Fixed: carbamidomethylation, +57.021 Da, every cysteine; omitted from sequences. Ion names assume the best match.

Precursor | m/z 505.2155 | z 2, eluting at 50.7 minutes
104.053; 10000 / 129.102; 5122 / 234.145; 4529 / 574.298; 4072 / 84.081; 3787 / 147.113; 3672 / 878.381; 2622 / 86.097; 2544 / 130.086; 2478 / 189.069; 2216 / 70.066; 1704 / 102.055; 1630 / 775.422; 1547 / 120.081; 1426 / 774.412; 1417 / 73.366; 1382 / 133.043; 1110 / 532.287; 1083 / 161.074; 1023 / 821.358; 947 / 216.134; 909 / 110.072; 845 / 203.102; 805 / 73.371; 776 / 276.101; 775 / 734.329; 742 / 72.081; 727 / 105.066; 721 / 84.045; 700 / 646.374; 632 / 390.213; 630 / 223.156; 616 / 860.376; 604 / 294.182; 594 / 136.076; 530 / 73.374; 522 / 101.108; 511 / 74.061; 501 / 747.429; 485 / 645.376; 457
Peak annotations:
* 147.113 = y1 +K
* 390.213 = y3 +GW
* 574.298 = y5 +PS
* 734.329 = y6 +C
* 821.358 = y7 +S
* 878.381 = y8 +G
* 189.069 = b2 +MG
* 276.101 = b3 +S
* 129.102 = y1-H2O
* 130.086 = y1-NH3
* 860.376 = y8-H2O
* 161.074 = a2
* 70.066 = immonium P
* 84.081 = immonium K-NH3
* 101.108 = immonium K
* 104.053 = immonium M
* 133.043 = immonium C(cam)
Candidate sequences: {"MGSCPSGWK": "high, 99%"}
Modified residues: only the fixed ones
Matched intensity: 62%
Bonds covered: 6 of 8
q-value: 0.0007
Measured neutral mass: 1008.416 Da

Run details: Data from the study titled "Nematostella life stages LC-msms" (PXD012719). The sample originates from Nematostella vectensis. The digest was prepared with trypsin. MS2 spectra: HCD, acquired on Q Exactive.